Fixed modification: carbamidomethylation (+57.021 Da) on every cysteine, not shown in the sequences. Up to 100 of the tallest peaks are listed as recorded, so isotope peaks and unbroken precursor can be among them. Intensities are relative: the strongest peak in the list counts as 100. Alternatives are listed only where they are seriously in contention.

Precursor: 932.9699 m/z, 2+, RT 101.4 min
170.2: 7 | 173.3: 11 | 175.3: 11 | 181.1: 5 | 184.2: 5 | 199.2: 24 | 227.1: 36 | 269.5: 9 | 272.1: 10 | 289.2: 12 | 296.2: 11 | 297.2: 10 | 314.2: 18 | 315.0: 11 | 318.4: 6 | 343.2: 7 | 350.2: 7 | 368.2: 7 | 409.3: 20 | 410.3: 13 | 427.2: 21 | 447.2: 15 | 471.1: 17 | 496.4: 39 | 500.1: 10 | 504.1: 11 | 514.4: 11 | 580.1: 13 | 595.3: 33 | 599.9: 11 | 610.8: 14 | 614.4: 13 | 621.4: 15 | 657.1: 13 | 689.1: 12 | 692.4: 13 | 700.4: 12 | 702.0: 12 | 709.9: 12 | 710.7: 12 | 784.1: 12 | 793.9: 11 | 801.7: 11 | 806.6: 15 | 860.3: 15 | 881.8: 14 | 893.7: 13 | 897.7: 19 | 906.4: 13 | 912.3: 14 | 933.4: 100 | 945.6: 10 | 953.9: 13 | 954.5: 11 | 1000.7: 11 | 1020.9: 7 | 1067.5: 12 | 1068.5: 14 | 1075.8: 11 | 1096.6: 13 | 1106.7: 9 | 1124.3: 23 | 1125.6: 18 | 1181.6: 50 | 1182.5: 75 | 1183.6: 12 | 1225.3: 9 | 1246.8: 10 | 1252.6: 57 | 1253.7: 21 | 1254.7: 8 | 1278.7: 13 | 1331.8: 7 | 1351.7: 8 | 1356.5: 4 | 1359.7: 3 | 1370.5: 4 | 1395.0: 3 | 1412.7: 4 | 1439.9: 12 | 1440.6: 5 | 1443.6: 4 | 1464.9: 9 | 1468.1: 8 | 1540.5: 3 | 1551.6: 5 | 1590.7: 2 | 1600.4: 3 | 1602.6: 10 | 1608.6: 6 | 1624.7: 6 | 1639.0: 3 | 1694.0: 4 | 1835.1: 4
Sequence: [Delta:H(2)C(2)]-SISISVAGGGGGFGAAGGFGGR [85%]; alternatively something unlisted [15%]
Modified residues: an acetaldehyde adduct on the N-terminus
Theoretical neutral mass: 1863.9228 Da
Precursor error: +1.3 ppm
Share of listed intensity explained: 35%
Backbone bonds with an ion: 12 of 21
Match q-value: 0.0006
Taxon: Homo sapiens
Neutral mass: 1863.925 Da
Marked peaks:
175.3	y1
199.2	a2
227.1	b2
272.1	y3-NH3
289.2	y3
296.2	b3-H2O
314.2	b3
409.3	b4-H2O
427.2	b4
496.4	b5-H2O
514.4	b5
595.3	b6-H2O
621.4	y7
692.4	y8
1067.5	y13
1124.3	y14
1181.6	y15
1252.6	y16
1253.7	y16 isotope
1351.7	y17
1412.7	b18-NH3
1551.6	y19
1639.0	y20

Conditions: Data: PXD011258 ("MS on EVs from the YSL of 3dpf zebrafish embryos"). Organism: Danio rerio. The sample: material: extracellular vesicles. The protease used was trypsin. For these measurements the instrument was LTQ Orbitrap and fragmentation was done by HCD. Fragment masses are of low resolution, good to about 0.5 m/z.